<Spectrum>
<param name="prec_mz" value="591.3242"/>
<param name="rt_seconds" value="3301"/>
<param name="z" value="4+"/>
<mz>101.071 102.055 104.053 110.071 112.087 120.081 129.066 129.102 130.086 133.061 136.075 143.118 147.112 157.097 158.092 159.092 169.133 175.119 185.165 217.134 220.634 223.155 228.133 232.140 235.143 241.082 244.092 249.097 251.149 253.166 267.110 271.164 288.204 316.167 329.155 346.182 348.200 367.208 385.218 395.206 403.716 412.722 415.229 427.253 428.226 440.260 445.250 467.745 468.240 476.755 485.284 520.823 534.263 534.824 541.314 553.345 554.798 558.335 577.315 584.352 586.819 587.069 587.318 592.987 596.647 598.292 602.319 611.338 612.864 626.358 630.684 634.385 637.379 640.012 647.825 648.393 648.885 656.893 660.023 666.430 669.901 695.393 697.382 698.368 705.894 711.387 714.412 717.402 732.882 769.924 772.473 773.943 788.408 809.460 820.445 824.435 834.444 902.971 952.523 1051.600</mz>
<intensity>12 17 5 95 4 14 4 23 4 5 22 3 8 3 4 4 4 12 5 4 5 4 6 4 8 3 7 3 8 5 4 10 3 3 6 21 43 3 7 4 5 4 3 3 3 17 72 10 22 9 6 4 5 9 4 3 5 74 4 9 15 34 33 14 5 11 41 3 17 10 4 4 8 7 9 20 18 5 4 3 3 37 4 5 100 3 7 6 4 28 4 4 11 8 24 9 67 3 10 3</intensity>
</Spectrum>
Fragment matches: y1 +R (175.119) | y2 +G (232.140) | y3 +N (346.182) | y4 +V (445.250) | y5 +L (558.335) | y6 +H (695.393) | y6(2+) (348.200) | y7 +E (824.435) | y7(2+) (412.722) | y8(2+) +Q (476.755) | y9(2+) +D (534.263) | y11(2+) +GA (598.292) | y12(2+) +V (647.825) | y14(2+) +AV (732.882) | y18(3+) (660.023) | y19(3+) +D (698.368) | b3 +LRD (385.218) | b4 +R (541.314) | b4(2+) (271.164) | b8(2+) (485.284) | b10(2+) +VV (584.352) | b11(2+) +G (612.864) | b13(2+) +AD (705.894) | b14(2+) +Q (769.924) | b15(2+) +E (834.444) | b16(2+) +H (902.971) | b16(3+) (602.319) | b17(3+) +L (640.012) | y1-NH3 (158.092) | y3-NH3 (329.155) | y4-NH3 (428.226) | y7-H2O(2+) (403.716) | y8-H2O(2+) (467.745) | y8-NH3(2+) (468.240) | b2-NH3 (253.166) | b3-H2O (367.208) | b5-NH3 (637.379) | b9-NH3 (1051.600) | b13-NH3(2+) (697.382) | prec-H2O(4+) (586.819) | prec-NH3(4+) (587.069) | int. GA (129.066) | int. VG-CO (129.102) | int. VG (157.097) | int. HL-CO (223.155) | int. VGA (228.133) | int. DQ (244.092) | int. EH-H2O (249.097) | int. HL (251.149) | int. EH (267.110) | int. PFA (316.167) | Q immonium (101.071) | E immonium (102.055) | H immonium (110.071) | R-NH3 immonium (112.087) | F immonium (120.081) | prec-NH3(4+)+i (587.318)
Proposed peptide: LRDRIPFAVVGADQEHLVNGR
Posterior probability: 99%
Runners-up: none
Precursor mass error: +0.5 ppm | Bonds covered: 17 of 20 | Source protein: Septin-12 (SEPTIN12, Q8IYM1) | Protein's organism: Homo sapiens | Precursor neutral mass: 2361.268 Da

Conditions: The sample material stems from Homo sapiens. Sample conditions: material: ejaculated spermatozoa. Proteolysis: trypsin. Ion dissociation was performed by HCD.